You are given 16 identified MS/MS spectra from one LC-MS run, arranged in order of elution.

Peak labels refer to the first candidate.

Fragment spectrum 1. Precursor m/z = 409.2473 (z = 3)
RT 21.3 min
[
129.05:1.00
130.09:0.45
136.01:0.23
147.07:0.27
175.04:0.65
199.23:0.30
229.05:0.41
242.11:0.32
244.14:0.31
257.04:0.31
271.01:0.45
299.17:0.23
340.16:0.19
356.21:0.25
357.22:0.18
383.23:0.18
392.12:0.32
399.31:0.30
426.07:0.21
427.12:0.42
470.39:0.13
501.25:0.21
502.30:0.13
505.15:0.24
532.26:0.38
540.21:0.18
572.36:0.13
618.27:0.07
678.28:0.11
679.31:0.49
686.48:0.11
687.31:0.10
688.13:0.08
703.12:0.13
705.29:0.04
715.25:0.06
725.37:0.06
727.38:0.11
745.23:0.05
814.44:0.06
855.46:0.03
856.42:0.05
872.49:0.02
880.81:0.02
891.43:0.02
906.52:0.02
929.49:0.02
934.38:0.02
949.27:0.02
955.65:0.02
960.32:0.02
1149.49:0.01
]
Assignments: 147.07 y1 | 501.25 y4 | 572.36 y5 | 686.48 y6 | 242.11 b3 | 356.21 b4 | 427.12 b5 | 540.21 b6 | 271.01 b6 2+ | 725.37 b8 | 129.05 y1-H2O
Call: PSGNALNALKLK
Reliability: 98%
Runners-up: none in contention
Mods: none
Chemical formula: C54H96N16O16
Calculated mass: 1224.7190 Da
Explained intensity: 34%
Neutral mass: 1224.720 Da
Order taken from the database: P1-G3, L9-L11

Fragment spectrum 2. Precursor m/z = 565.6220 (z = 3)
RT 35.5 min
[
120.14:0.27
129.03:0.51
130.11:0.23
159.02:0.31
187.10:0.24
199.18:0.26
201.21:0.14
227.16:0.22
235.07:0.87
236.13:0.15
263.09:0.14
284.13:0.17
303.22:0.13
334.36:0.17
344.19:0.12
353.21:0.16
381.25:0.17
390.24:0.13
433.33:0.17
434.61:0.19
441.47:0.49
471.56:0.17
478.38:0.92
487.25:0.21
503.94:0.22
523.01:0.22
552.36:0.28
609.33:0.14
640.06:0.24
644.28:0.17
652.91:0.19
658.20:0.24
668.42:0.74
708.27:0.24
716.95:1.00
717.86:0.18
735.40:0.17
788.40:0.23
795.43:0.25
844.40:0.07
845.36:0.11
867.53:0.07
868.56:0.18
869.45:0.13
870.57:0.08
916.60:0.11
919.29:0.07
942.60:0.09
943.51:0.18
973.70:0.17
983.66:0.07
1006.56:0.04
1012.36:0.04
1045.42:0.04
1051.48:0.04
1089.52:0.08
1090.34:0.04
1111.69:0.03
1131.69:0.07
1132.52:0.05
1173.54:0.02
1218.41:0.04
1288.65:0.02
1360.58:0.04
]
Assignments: 303.22 y2 | 788.40 y7 | 916.60 y8 | 973.70 y9 | 523.01 y10 2+ | 1131.69 y11 | 640.06 y12 2+ | 668.42 y13 2+ | 716.95 y14 2+ | 263.09 b2 | 390.24 b8 2+ | 129.03 y1-H2O | 381.25 b8-H2O 2+ | 235.07 a2 | 478.38 y14 3+ or y9-H2O 2+ | 487.25 y4 or y9 2+ | 120.14 imm(F) | 1132.52 y11 M+1
Call: DFPGFSAGKDADAIRK
Reliability: 99%
Runners-up: none in contention
Mods: none
Chemical formula: C75H115N21O24
Calculated mass: 1693.8424 Da
Explained intensity: 48%
Neutral mass: 1693.844 Da
Order taken from the database: D1-F2, D10-I14, R15-K16

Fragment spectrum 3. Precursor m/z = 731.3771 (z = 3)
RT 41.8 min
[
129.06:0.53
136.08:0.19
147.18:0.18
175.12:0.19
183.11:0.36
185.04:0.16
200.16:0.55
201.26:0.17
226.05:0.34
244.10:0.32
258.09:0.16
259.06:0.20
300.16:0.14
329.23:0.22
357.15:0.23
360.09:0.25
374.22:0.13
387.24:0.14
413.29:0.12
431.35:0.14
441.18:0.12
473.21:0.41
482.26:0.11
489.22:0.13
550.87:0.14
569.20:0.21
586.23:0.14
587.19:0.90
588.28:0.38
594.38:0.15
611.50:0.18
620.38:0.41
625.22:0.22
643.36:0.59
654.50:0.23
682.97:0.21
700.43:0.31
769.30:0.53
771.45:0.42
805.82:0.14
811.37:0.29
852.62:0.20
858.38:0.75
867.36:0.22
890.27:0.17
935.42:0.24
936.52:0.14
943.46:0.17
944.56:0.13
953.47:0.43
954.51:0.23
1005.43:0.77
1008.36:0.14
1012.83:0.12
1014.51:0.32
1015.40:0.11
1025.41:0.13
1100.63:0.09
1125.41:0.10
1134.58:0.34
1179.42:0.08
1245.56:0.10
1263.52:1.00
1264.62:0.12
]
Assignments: 147.18 y1 | 587.19 y5 | 700.43 y6 | 943.46 y8 | 1014.51 y9 | 620.38 y11 2+ | 357.15 b3 | 569.20 b5 | 953.47 b9 | 625.22 b12 2+ | 129.06 y1-H2O | 258.09 y2-NH3 | 473.21 y4-NH3 | 811.37 y7-H2O | 935.42 b9-H2O | 329.23 a3 | 769.30 b7 or y14 2+ | 588.28 y5 M+1 | 936.52 b9-H2O M+1 | 954.51 b9 M+1 | 1015.40 y9 M+1
Call: KLDPDSIPSPQANELPSQQK
Reliability: 90%
Runners-up: none in contention
Mods: none
Chemical formula: C94H154N26O34
Calculated mass: 2191.1121 Da
Explained intensity: 39%
Protein match: Protein transport protein Sec24C isoform X1 (sec24c.L, A0A8J0T9Y2)
Neutral mass: 2191.109 Da
Order taken from the database: K1-D3, P4-D5, S6-S9, P10-Q11, N13-E14, P16-Q19

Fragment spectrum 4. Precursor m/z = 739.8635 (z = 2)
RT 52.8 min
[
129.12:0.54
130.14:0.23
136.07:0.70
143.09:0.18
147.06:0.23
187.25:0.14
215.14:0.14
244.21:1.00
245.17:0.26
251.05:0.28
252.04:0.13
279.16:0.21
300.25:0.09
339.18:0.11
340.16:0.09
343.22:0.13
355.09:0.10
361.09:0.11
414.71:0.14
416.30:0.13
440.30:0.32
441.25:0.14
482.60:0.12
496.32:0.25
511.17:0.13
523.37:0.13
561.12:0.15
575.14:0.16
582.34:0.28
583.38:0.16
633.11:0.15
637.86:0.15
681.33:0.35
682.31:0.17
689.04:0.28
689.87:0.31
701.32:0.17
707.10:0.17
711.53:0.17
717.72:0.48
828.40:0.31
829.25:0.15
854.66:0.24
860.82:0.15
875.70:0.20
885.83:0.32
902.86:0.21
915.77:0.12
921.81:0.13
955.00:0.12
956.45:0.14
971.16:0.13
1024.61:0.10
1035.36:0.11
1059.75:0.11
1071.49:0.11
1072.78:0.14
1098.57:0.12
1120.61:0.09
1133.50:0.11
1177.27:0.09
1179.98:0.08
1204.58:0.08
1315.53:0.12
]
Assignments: 147.06 y1 | 244.21 y2 | 343.22 y3 | 440.30 y4 | 511.17 y5 | 582.34 y6 | 681.33 y7 | 828.40 y8 | 414.71 y8 2+ | 956.45 y9 | 1071.49 y10 | 279.16 b2 | 523.37 b4 | 129.12 y1-H2O | 633.11 b5-H2O | 251.05 a2 | 1315.53 y12 or b12-NH3 | 682.31 y7 M+1 | 829.25 y8 M+1
Call: YDEDQFVAAPVPK
Reliability: 99%
Runners-up: none in contention
Mods: none
Chemical formula: C68H99N15O22
Calculated mass: 1477.7089 Da
Explained intensity: 39%
Neutral mass: 1477.712 Da
Order taken from the database: Y1-D2

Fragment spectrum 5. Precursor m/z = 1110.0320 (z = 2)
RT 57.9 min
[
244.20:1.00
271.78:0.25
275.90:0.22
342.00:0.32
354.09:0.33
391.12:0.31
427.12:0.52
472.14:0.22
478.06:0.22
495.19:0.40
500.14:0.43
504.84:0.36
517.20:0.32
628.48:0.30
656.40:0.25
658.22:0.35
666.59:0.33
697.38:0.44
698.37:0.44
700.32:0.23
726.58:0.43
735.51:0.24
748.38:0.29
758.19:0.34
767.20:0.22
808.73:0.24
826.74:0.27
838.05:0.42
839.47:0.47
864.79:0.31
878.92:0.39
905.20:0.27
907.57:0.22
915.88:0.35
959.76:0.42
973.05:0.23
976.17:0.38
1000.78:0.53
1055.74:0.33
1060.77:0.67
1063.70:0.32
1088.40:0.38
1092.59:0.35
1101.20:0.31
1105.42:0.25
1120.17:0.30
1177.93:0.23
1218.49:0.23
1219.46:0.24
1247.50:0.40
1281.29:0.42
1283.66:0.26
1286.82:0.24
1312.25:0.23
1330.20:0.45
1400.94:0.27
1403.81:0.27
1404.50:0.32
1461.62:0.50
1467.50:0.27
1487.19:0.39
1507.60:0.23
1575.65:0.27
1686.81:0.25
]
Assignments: 244.20 y2 | 391.12 y3 | 976.17 y8 | 1105.42 y9 | 1218.49 y10 | 1461.62 y12 | 517.20 b5 | 758.19 b7 | 271.78 b3-H2O | 500.14 b5-NH3 | 1467.50 b13-H2O | 1101.20 prec-H2O 2+
Call: TTSNLQLNELEQNNDNFPK
Reliability: 90%
Runners-up: none in contention
Mods: none
Chemical formula: C93H147N27O36
Calculated mass: 2218.0502 Da
Explained intensity: 21%
Protein match: protein SCAF11 isoform X1 (scaf11.L, A0A1L8GYQ9)
Neutral mass: 2218.049 Da
Order taken from the database: T1-L5, Q6-L7, N8-E9, Q12-N16, P18-K19

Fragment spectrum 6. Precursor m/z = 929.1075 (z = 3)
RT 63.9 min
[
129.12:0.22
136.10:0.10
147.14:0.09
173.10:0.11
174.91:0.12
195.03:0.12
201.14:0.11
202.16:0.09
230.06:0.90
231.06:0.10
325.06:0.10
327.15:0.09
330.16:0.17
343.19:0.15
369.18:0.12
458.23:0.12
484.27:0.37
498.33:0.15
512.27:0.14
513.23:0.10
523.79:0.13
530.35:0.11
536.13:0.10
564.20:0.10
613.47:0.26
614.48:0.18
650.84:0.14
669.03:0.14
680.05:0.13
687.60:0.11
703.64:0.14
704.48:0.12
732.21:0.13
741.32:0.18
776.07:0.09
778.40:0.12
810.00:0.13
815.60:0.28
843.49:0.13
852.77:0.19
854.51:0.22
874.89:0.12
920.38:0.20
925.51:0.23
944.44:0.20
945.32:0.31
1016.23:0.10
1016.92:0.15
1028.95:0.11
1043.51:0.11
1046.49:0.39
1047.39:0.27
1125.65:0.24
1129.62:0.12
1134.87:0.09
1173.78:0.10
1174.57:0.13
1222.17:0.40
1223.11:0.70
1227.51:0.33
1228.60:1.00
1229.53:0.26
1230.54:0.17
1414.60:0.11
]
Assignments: 147.14 y1 | 536.13 y6 | 778.40 y8 | 1043.51 y10 | 1016.23 y18 2+ | 1173.78 y21 2+ | 1222.17 y22 2+ | 230.06 b2 | 343.19 b3 | 1125.65 b19 2+ | 129.12 y1-H2O | 201.14 y2-NH3 | 1174.57 a11 | 136.10 imm(Y)
Call: TQLPSNNNAVYETYFHQLESGSSAK
Reliability: 90%
Runners-up: none in contention
Mods: none
Chemical formula: C121H181N33O43
Calculated mass: 2784.2991 Da
Explained intensity: 23%
Protein match: Epidermal growth factor receptor substrate 15 isoform X1 (eps15.S, A0A8J0V6Y6)
Neutral mass: 2784.301 Da
Order taken from the database: T1-Q2, S5-N7, N8-F15, H16-Q17, L18-E19, S20-A24

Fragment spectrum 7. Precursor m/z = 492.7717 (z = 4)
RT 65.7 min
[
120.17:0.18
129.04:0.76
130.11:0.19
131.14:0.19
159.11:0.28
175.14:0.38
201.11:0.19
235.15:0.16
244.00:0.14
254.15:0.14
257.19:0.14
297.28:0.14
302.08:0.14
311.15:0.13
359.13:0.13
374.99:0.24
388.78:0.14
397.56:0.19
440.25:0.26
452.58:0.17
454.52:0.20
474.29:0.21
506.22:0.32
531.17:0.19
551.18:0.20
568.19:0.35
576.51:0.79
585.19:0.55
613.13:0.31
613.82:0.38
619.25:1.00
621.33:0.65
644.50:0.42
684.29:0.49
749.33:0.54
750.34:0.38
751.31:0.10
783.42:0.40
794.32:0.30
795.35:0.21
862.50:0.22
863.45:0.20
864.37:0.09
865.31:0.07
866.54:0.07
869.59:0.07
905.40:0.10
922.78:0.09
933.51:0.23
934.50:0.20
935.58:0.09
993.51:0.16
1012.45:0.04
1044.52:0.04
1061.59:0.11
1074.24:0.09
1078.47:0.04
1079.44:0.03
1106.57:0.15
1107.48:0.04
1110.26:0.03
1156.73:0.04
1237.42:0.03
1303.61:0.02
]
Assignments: 175.14 y1 | 359.13 y3 | 506.22 y4 | 621.33 y5 | 311.15 y5 2+ | 749.33 y6 | 862.50 y7 | 933.51 y8 | 1061.59 y9 | 531.17 y9 2+ | 397.56 y10 3+ | 644.50 y11 2+ | 576.51 y15 3+ | 619.25 y16 3+ | 235.15 b4 2+ | 454.52 b8 2+ | 1106.57 b10 | 1044.52 y9-NH3 | 120.17 imm(F) | 1107.48 b10 M+1
Call: IQARPDPEQALKDFLAR
Reliability: 99%
Runners-up: none in contention
Mods: none
Chemical formula: C87H142N26O26
Calculated mass: 1967.0589 Da
Explained intensity: 42%
Neutral mass: 1967.058 Da
Order taken from the database: A3-R4, P5-D6, L15-A16

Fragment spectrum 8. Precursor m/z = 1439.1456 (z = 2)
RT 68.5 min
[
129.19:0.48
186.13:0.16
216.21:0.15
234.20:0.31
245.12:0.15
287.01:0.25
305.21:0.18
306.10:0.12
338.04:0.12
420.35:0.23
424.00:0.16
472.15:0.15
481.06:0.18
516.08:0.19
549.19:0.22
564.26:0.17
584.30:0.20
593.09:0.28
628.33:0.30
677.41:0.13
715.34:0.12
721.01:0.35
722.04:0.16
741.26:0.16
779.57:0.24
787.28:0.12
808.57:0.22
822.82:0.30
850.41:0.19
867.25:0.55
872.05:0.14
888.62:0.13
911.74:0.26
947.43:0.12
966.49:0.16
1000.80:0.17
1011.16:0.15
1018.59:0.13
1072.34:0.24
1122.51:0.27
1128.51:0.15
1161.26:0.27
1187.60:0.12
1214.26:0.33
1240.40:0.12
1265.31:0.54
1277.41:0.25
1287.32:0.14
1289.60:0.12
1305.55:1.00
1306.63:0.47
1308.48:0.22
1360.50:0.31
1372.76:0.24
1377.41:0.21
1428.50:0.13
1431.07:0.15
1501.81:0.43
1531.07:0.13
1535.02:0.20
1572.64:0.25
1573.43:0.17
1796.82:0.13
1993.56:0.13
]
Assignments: 234.20 y2 | 305.21 y3 | 549.19 y5 | 867.25 y8 | 966.49 y9 | 1305.55 y12 | 1360.50 y24 2+ | 287.01 b3 | 628.33 b6 | 741.26 b7 | 1128.51 b10 | 1572.64 b14 | 129.19 y1-H2O | 216.21 y2-H2O | 850.41 y8-NH3 | 1306.63 y12 M+1
Call: ASKPEDIEEEDDDVPELVGNFDEASK
Reliability: 90%
Runners-up: none in contention
Mods: none
Chemical formula: C121H185N29O52
Calculated mass: 2876.2723 Da
Explained intensity: 35%
Protein match: Transcription factor BTF3 homolog 4 (btf3l4, Q4KLF5)
Neutral mass: 2876.277 Da
Order taken from the database: A1-S2, P4-D6, D11-V14, P15-L17, G19-F21, D22-E23, S25-K26

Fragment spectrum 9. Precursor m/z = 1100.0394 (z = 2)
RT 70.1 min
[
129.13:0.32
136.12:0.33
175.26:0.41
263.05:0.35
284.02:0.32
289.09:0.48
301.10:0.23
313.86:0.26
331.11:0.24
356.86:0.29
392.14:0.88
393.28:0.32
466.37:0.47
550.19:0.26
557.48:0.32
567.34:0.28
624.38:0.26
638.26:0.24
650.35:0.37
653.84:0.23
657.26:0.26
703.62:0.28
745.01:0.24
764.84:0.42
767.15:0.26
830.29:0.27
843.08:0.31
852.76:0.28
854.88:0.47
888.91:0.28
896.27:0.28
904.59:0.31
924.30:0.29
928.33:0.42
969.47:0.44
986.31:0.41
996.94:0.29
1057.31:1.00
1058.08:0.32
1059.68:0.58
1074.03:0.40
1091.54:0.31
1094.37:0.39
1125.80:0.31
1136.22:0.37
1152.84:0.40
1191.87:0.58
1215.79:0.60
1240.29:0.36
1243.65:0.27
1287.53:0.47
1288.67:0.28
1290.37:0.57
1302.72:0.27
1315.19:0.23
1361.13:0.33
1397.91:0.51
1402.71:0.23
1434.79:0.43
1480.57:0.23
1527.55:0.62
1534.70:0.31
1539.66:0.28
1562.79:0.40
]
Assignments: 175.26 y1 | 289.09 y2 | 1059.68 y9 | 854.88 y14 2+ | 904.59 y15 2+ | 263.05 b2 | 392.14 b3 | 638.26 b5 | 767.15 b6 | 1397.91 b11 | 843.08 b14 2+ | 393.28 b3 M+1
Call: YVEVFEMNQKEAESLLNR
Reliability: 99%
Runners-up: none in contention
Mods: none
Chemical formula: C96H151N25O32S
Calculated mass: 2198.0678 Da
Explained intensity: 22%
Neutral mass: 2198.064 Da
Order taken from the database: Y1-V2, M7-Q9, K10-E11, A12-S14

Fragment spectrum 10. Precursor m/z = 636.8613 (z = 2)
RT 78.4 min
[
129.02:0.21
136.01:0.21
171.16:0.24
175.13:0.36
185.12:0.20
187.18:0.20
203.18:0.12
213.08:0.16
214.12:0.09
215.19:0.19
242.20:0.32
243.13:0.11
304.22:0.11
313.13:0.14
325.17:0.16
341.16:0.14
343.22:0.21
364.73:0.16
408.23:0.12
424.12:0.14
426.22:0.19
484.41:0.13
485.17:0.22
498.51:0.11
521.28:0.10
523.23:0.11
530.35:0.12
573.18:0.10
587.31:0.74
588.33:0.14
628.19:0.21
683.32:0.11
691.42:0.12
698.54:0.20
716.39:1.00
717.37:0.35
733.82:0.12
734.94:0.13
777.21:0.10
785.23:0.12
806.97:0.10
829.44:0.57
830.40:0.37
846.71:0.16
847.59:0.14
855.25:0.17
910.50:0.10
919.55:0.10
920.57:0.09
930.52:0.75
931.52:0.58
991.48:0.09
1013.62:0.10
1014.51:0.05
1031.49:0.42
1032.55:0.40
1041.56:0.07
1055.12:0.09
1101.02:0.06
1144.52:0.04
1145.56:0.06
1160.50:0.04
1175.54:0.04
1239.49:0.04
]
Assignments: 175.13 y1 | 304.22 y2 | 530.35 y4 | 587.31 y5 | 716.39 y6 | 829.44 y7 | 930.52 y8 | 1031.49 y9 | 1144.52 y10 | 129.02 b2 | 242.20 b3 | 343.22 b4 | 325.17 b4-H2O | 426.22 b5-H2O | 588.33 y5 M+1 | 717.37 y6 M+1 | 830.40 y7 M+1
Call: GALTTIEGILER
Reliability: 99%
Runners-up: none in contention
Mods: none
Chemical formula: C55H97N15O19
Calculated mass: 1271.7085 Da
Explained intensity: 48%
Protein match: Zinc finger protein ZPR1 (zpr1.L, B1H1S5)
Neutral mass: 1271.708 Da
Order taken from the database: G1-A2

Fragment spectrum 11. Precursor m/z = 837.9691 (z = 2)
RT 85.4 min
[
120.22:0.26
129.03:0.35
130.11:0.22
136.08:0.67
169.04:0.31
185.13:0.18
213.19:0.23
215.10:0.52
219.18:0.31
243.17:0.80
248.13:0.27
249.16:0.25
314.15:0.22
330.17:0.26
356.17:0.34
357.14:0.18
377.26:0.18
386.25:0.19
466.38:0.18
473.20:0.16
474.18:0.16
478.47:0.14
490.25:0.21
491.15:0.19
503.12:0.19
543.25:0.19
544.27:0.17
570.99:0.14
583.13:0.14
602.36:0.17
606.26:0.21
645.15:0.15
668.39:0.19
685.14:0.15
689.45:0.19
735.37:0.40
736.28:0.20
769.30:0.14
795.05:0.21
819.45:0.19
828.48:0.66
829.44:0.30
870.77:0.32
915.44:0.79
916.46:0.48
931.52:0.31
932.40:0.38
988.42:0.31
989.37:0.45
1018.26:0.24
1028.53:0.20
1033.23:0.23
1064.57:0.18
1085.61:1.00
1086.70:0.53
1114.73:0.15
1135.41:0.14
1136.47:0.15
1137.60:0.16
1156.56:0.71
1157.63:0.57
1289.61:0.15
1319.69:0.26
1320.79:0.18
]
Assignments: 828.48 y8 | 915.44 y9 | 1028.53 y10 | 1085.61 y11 | 543.25 y11 2+ | 1156.56 y12 | 1319.69 y13 | 243.17 b2 | 356.17 b3 | 129.03 y1-H2O | 215.10 a2 | 819.45 a8 | 136.08 imm(Y) | 916.46 y9 M+1 | 1086.70 y11 M+1 | 1157.63 y12 M+1 | 1320.79 y13 M+1
Call: ELLYAGISPTADAILK
Reliability: 90%
Runners-up: none in contention
Mods: none
Chemical formula: C77H127N17O24
Calculated mass: 1673.9240 Da
Explained intensity: 45%
Neutral mass: 1673.924 Da
Order taken from the database: E1-L2, P9-K16

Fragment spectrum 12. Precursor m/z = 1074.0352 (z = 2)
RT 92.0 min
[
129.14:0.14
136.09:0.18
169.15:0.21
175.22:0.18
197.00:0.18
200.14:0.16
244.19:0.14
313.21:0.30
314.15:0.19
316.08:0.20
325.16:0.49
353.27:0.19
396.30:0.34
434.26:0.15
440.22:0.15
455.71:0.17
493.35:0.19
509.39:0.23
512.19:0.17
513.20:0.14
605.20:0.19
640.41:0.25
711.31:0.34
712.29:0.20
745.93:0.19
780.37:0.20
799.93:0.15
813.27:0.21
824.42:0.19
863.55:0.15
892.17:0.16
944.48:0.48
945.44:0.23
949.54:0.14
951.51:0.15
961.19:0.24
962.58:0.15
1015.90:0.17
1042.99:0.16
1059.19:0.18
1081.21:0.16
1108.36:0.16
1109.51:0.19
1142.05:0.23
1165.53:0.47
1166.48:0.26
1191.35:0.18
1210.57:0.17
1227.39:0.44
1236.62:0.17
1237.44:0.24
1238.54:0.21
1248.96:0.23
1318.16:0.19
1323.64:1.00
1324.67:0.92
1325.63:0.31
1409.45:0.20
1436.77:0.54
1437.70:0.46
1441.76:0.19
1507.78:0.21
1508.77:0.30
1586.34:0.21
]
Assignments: 175.22 y1 | 605.20 y5 | 1165.53 y10 | 1236.62 y11 | 1323.64 y12 | 1436.77 y13 | 1507.78 y14 | 316.08 b3 | 512.19 b5 | 640.41 b6 | 711.31 b7 | 824.42 b8 | 944.48 y8-NH3 | 712.29 b7 M+1 | 945.44 y8-NH3 M+1 | 1166.48 y10 M+1 | 1324.67 y12 M+1 | 1437.70 y13 M+1
Call: AEDPVQAISAGFQEVTISER
Reliability: 99%
Runners-up: none in contention
Mods: none
Chemical formula: C92H147N25O34
Calculated mass: 2146.0542 Da
Explained intensity: 41%
Protein match: Piwi-like protein 1 (XELAEV_18014073mg, A0A974DSV2)
Neutral mass: 2146.056 Da
Order taken from the database: A1-D3, P4-V5, G11-V15, T16-E19

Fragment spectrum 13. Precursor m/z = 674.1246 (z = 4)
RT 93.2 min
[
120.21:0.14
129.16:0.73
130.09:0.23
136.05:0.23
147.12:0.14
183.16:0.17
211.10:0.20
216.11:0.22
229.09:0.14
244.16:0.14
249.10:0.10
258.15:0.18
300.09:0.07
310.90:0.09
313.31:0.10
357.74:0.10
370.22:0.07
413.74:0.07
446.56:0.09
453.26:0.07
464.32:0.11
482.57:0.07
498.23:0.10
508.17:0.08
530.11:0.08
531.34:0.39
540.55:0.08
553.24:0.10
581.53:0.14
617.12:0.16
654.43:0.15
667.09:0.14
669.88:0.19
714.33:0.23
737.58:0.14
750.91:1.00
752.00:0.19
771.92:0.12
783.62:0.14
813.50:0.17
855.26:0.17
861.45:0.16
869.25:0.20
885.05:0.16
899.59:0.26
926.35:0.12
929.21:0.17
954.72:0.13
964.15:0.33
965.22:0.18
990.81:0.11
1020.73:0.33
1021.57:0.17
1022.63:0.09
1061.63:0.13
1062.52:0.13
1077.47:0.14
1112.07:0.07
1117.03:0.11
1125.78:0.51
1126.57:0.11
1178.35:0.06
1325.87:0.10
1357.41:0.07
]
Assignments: 147.12 y1 | 714.33 y5 | 357.74 y5 2+ | 813.50 y6 | 926.35 y7 | 899.59 y15 2+ | 964.15 y16 2+ | 1020.73 y17 2+ | 1077.47 y18 2+ | 1125.78 y19 2+ | 750.91 y19 3+ | 229.09 b2 | 654.43 b6 | 990.81 b18 2+ | 129.16 y1-H2O | 211.10 b2-H2O | 669.88 prec-H2O 4+ | 120.21 imm(F) | 136.05 imm(Y)
Call: IDSKPLLEGTTLRVEDLVKEYFK
Reliability: 99%
Runners-up: none in contention
Mods: none
Chemical formula: C123H201N29O38
Calculated mass: 2692.4687 Da
Explained intensity: 47%
Neutral mass: 2692.469 Da
Order taken from the database: I1-D2, S3-K4, G9-D16, K19-F22

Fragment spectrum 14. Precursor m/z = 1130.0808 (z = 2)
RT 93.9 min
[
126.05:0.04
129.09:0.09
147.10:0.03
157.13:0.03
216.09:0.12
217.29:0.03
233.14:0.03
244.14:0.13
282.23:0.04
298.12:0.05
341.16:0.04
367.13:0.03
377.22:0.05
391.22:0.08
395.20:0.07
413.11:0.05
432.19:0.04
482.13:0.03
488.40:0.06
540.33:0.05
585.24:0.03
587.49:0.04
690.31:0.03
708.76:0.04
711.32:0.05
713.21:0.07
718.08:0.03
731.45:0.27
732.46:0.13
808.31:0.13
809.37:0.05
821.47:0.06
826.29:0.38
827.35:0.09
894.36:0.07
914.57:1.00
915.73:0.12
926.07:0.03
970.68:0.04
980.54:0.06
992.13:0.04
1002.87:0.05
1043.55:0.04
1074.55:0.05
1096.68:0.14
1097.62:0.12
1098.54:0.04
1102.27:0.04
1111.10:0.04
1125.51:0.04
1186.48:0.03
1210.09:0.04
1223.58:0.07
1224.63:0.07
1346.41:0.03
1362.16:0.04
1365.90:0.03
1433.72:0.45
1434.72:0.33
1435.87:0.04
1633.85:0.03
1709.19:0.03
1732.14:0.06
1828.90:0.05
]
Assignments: 147.10 y1 | 244.14 y2 | 391.22 y3 | 731.45 y7 | 894.36 y8 | 1223.58 y11 | 1433.72 y13 | 1633.85 y15 | 914.57 y17 2+ | 216.09 b2 | 432.19 b4 | 713.21 b7 | 826.29 b8 | 129.09 y1-H2O | 808.31 b8-H2O | 732.46 y7 M+1 | 827.35 b8 M+1 | 1434.72 y13 M+1
Call: SQTDPPSIPISELYPSGVFPK
Reliability: 99%
Runners-up: none in contention
Mods: none
Chemical formula: C104H159N23O33
Calculated mass: 2258.1471 Da
Explained intensity: 61%
Neutral mass: 2258.147 Da
Order taken from the database: S1-Q2, T3-D4, P9-I10, S11-L13, P15-V18

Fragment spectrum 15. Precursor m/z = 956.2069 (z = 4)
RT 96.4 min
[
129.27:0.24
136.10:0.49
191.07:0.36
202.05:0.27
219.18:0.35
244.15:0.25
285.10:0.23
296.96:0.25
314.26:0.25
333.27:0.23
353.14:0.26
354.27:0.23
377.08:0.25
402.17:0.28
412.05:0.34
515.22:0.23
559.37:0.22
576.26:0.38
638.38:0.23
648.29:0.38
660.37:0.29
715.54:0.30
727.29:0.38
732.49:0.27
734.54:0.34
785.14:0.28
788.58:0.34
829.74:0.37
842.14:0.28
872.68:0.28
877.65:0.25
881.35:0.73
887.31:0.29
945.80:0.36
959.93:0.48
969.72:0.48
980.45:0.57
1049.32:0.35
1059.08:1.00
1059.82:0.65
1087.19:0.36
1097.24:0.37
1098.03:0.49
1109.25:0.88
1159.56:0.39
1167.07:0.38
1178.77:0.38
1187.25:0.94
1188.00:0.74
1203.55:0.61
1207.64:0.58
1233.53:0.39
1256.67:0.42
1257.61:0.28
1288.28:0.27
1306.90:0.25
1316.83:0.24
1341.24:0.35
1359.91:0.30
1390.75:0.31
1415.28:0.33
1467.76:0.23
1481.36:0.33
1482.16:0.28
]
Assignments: 881.35 y7 | 980.45 y8 | 1256.67 y10 | 1187.25 y20 2+ | 829.74 y21 3+ | 1415.28 y24 2+ | 1097.24 y28 3+ | 219.18 b2 | 648.29 b6 | 402.17 b4-H2O | 515.22 b5-H2O | 727.29 b7-H2O | 191.07 a2 | 1059.08 y27 3+ or b28 3+ | 1257.61 y10 M+1
Call: AFNSIDPTFDNNIPSKNEGKDNFFEVFSPVFER
Reliability: 90%
Runners-up: none in contention
Mods: none
Chemical formula: C174H249N43O55
Calculated mass: 3820.8009 Da
Explained intensity: 29%
Neutral mass: 3820.798 Da
Order taken from the database: A1-F2, N3-I5, P7-F9, D10-N12, P14-F23, F24-E25, F27-R33

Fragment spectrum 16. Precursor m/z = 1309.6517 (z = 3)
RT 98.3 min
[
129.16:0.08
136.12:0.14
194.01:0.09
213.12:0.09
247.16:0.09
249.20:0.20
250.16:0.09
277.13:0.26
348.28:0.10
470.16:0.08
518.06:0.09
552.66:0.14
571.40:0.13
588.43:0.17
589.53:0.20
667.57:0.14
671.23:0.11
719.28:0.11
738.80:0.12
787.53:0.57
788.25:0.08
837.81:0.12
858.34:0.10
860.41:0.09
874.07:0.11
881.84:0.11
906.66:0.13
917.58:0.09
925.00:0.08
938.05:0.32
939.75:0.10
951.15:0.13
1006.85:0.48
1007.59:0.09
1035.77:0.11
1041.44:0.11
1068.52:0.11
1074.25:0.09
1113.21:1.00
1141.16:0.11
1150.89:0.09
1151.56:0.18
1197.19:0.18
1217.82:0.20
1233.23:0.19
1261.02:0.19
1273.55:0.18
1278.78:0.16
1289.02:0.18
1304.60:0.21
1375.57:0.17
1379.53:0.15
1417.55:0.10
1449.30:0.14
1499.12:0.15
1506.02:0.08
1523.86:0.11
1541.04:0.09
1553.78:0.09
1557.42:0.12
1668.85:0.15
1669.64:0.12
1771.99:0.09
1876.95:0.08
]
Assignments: 589.53 y10 2+ | 738.80 y13 2+ | 787.53 y14 2+ | 938.05 y17 2+ | 1006.85 y18 2+ | 1261.02 y24 2+ | 277.13 b2 | 348.28 b3 | 1375.57 b26 2+ | 1499.12 b28 2+ | 1876.95 b35 2+ | 671.23 b6-H2O | 249.20 a2 | 1379.53 y12 or a12 | 136.12 imm(Y)
Call: IYAEDPDNNFMPGAGPLLHLSTPPSDVFTRIETGVR
Reliability: 90%
Runners-up: none in contention
Mods: none
Chemical formula: C175H268N46O55S
Calculated mass: 3925.9309 Da
Explained intensity: 32%
Neutral mass: 3925.933 Da
Order taken from the database: I1-Y2, E4-P12, G13-L18, L20-T22, P24-D26, V27-F28, T29-V35

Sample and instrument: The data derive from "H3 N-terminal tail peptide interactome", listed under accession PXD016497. Origin (species): Xenopus laevis. Cleaved with trypsin. Spectra from Orbitrap Fusion, fragmentation method HCD. Fragment tolerance: 0.5 m/z.